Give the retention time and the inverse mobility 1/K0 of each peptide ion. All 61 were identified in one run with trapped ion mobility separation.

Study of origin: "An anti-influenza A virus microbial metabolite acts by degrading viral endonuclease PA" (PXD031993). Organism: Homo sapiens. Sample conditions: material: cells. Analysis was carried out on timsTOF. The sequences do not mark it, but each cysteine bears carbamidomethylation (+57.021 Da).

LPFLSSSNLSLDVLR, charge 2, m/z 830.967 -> 1/K0 1.089, RT 82.2 min
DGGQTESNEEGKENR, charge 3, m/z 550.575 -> 1/K0 0.822, RT 6.3 min
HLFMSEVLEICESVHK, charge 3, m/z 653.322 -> 1/K0 0.905, RT 61.3 min
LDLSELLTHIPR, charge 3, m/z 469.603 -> 1/K0 0.814, RT 80.5 min
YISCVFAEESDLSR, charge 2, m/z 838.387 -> 1/K0 1.090, RT 51.5 min
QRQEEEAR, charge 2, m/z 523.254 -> 1/K0 0.860, RT 0.5 min
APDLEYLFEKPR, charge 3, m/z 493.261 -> 1/K0 0.825, RT 57.0 min
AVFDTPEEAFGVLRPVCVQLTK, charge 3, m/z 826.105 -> 1/K0 0.994, RT 78.3 min
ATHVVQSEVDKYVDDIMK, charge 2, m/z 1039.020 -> 1/K0 1.244, RT 53.0 min
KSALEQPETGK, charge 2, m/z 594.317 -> 1/K0 0.914, RT 7.5 min
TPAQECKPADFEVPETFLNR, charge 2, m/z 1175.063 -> 1/K0 1.264, RT 57.3 min
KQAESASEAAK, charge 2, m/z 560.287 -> 1/K0 0.883, RT 1.7 min
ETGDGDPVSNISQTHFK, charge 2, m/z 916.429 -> 1/K0 1.097, RT 30.9 min
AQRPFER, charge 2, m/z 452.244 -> 1/K0 0.816, RT 7.5 min
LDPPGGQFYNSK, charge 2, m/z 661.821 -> 1/K0 0.954, RT 32.6 min
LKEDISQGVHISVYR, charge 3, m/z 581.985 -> 1/K0 0.900, RT 34.5 min
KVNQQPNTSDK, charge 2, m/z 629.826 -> 1/K0 0.916, RT 5.3 min
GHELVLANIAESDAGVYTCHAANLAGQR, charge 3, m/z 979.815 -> 1/K0 1.084, RT 57.7 min
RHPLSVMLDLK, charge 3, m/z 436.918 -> 1/K0 0.797, RT 37.9 min
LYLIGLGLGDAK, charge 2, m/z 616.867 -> 1/K0 0.983, RT 72.8 min
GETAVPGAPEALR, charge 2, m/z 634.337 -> 1/K0 0.958, RT 31.9 min
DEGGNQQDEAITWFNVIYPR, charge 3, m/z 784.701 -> 1/K0 0.997, RT 84.6 min
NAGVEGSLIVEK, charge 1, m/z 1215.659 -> 1/K0 1.329, RT 32.2 min
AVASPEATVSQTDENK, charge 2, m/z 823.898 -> 1/K0 1.062, RT 16.4 min
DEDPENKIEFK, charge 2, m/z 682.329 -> 1/K0 0.985, RT 25.0 min
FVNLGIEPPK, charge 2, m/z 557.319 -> 1/K0 0.865, RT 50.1 min
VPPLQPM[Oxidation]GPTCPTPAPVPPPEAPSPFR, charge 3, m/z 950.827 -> 1/K0 1.029, RT 69.7 min
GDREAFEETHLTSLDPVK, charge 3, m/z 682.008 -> 1/K0 0.931, RT 41.3 min
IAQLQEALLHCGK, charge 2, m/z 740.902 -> 1/K0 1.053, RT 40.0 min
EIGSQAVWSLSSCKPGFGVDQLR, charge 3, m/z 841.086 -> 1/K0 0.958, RT 64.6 min
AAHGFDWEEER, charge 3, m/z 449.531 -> 1/K0 0.760, RT 26.6 min
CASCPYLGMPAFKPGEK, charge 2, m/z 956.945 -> 1/K0 1.169, RT 45.9 min
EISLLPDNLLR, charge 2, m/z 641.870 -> 1/K0 0.975, RT 75.2 min
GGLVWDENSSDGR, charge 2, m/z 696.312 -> 1/K0 0.970, RT 34.3 min
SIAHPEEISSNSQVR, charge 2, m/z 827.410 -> 1/K0 1.071, RT 16.1 min
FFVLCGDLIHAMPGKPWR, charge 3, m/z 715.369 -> 1/K0 0.952, RT 71.8 min
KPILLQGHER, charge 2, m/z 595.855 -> 1/K0 0.926, RT 9.6 min
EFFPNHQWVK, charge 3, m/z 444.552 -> 1/K0 0.791, RT 39.3 min
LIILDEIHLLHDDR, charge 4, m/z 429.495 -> 1/K0 0.794, RT 69.5 min
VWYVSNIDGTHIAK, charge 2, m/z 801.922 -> 1/K0 1.094, RT 44.3 min
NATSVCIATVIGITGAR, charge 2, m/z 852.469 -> 1/K0 1.086, RT 67.9 min
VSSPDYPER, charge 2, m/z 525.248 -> 1/K0 0.842, RT 12.3 min
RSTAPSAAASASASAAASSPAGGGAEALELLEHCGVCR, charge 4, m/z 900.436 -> 1/K0 1.172, RT 58.5 min
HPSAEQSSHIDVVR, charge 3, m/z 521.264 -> 1/K0 0.856, RT 10.4 min
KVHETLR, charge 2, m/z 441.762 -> 1/K0 0.817, RT 6.3 min
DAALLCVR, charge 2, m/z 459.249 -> 1/K0 0.820, RT 35.9 min
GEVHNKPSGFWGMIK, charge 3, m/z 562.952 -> 1/K0 0.832, RT 40.3 min
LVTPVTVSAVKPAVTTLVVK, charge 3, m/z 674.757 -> 1/K0 0.905, RT 62.4 min
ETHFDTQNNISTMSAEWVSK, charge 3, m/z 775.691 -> 1/K0 0.936, RT 50.4 min
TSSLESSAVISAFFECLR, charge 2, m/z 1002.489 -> 1/K0 1.198, RT 87.2 min
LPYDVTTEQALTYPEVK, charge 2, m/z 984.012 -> 1/K0 1.174, RT 57.9 min
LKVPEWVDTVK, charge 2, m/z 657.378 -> 1/K0 0.981, RT 48.3 min
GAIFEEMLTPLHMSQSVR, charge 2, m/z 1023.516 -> 1/K0 1.217, RT 75.1 min
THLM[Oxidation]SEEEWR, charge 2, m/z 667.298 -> 1/K0 0.965, RT 15.3 min
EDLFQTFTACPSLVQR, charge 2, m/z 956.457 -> 1/K0 1.159, RT 73.6 min
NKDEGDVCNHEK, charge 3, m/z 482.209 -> 1/K0 0.789, RT 5.2 min
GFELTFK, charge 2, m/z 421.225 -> 1/K0 0.762, RT 50.1 min
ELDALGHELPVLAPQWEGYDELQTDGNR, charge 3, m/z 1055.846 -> 1/K0 1.089, RT 78.9 min
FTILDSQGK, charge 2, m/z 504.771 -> 1/K0 0.855, RT 35.0 min
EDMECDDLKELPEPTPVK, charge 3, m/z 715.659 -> 1/K0 0.925, RT 44.2 min
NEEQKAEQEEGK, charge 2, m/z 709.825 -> 1/K0 0.960, RT 6.9 min